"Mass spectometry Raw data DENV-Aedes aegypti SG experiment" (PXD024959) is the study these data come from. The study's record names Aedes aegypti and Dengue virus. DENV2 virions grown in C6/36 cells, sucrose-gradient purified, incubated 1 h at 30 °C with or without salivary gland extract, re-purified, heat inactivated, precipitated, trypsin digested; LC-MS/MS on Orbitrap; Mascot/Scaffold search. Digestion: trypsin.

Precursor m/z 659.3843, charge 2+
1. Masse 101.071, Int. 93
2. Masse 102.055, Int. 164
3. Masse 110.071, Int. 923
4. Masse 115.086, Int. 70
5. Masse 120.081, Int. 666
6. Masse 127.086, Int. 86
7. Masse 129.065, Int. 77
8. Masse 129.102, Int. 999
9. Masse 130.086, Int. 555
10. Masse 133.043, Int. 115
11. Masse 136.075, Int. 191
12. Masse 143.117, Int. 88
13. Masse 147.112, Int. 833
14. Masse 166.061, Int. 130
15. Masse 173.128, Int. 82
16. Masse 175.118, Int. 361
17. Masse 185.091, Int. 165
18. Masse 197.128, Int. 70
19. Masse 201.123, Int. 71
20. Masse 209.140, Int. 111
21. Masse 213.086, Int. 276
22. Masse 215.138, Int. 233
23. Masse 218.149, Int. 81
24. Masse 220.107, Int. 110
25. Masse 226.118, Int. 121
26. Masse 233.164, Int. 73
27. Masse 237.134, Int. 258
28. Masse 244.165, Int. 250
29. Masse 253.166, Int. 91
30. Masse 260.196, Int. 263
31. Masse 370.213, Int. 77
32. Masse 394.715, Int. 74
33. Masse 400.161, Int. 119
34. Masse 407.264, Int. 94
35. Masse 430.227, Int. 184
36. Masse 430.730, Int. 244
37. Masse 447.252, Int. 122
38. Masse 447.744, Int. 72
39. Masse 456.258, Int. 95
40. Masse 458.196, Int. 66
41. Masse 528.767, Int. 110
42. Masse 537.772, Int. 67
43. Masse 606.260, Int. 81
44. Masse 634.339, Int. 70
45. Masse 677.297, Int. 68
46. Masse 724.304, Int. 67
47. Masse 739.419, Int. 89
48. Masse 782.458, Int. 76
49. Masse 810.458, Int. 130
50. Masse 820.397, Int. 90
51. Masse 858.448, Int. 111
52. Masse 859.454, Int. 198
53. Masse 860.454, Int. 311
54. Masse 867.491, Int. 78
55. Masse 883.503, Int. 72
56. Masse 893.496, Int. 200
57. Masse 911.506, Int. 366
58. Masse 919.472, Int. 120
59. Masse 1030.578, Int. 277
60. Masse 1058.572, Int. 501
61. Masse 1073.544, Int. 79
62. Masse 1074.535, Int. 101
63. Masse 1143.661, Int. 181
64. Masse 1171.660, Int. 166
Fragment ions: y1 +K at 147.112; y2 +I at 260.196; y3 +F at 407.264; b6 at 739.419; b6^2 at 370.213; b7 +A at 810.458; b8 +T at 911.506; b8^2 at 456.258; b9 +F at 1058.572; b10 +I at 1171.660; y1-H2O at 129.102; y1-NH3 at 130.086; y9-H2O at 1030.578; b2-NH3 at 253.166; b8-H2O at 893.496; b8-H2O^2 at 447.252; b8-NH3^2 at 447.744; a7 at 782.458; a10 at 1143.661; immonium Q at 101.071; immonium F at 120.081
Peptide: LRQINNATFIK - 99%
Molecular formula: C59H100N18O16
Precursor error: -1.8 ppm
Explained intensity: 48%
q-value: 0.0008
Precursor neutral mass: 1316.754 Da